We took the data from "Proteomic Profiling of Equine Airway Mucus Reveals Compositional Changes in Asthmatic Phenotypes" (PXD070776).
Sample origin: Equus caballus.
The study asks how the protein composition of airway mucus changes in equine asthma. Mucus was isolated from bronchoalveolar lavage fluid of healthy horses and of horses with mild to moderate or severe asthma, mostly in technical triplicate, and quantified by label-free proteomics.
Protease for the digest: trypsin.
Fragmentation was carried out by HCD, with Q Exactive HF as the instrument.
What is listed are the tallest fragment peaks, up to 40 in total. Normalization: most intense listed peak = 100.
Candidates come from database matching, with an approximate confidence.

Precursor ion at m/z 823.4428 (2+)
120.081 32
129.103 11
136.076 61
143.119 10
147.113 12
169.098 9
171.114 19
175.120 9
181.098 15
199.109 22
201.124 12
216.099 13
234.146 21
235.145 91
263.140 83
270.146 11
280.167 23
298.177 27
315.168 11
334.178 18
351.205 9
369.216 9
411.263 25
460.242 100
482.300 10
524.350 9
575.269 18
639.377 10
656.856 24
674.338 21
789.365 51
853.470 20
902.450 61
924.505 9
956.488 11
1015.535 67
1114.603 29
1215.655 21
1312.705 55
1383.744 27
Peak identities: 129.103: y1-H2O, 136.076: Imm-Y, 143.119: VA-CO internal, 147.113: y1, 169.098: AP internal, 171.114: VA internal, 181.098: PT-H2O internal, 199.109: PT internal, 201.124: TV internal, 234.146: y2, 235.145: a2, 263.140: b2, 270.146: APT internal, 280.167: PTV-H2O internal, 298.177: PTV internal, 334.178: b3, 369.216: VAPT internal, 411.263: PTVL internal, 460.242: y4, 524.350: PTVLI internal, 575.269: y5, 639.377: PTVLID internal, 656.856: y12²⁺, 674.338: y6, 789.365: y7, 902.450: y8, 1015.535: y9, 1114.603: y10, 1215.655: y11, 1312.705: y12, 1383.744: y13
Proposed peptide: YVAPTVLIDVDPESK - near certain
Modified residues: none; Formula: C75H120N16O25; Explained intensity: 89%; Protein match: Aldehyde dehydrogenase (ALDH3A2, A0A3Q2HBG5)